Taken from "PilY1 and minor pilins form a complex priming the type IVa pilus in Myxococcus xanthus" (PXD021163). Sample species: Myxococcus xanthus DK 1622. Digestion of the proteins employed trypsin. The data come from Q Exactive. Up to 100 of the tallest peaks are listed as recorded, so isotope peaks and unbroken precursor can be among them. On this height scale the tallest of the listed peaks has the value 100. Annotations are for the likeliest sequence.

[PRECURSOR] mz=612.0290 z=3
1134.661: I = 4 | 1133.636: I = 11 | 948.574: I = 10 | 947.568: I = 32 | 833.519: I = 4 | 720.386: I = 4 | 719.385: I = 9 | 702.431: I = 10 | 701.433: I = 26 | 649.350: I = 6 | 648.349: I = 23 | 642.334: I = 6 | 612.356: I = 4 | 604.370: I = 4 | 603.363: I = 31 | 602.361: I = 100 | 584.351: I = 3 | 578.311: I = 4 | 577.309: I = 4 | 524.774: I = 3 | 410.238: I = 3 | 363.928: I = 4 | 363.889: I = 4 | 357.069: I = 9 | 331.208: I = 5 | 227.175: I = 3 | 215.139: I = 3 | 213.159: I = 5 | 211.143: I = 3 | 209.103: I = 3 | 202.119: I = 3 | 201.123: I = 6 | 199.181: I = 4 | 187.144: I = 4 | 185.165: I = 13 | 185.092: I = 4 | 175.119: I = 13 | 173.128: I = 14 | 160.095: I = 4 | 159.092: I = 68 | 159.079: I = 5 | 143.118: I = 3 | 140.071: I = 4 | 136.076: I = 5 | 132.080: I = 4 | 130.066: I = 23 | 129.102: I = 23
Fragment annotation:
* 175.12 = y1
* 331.21 = y3
* 602.36 = y6
* 701.43 = y7
* 213.16 = b2
* 833.52 = b8
* 947.57 = b9
* 1133.64 = b10
* 584.35 = y6-H2O
* 185.17 = a2
* 173.13 = int. LS-CO
* 187.14 = int. TL-CO
* 199.18 = int. LL-CO
* 201.12 = int. LS
* 215.14 = int. TL
* 227.18 = int. LL
* 159.09 = W immonium
* 160.10 = W immonium M+1
* 603.36 = y6 M+1
* 604.37 = y6 M+2
* 702.43 = y7 M+1
* 948.57 = b9 M+1
Peptide: VLSIHGLLNWVGTLGVR 90%
Elemental formula: C85H140N24O21; Calculated monoisotopic mass: 1833.0625 Da; Explained intensity: 69%; Cleavages seen: 7 of 16; Organism: Myxococcus xanthus; Precursor neutral mass: 1833.065 Da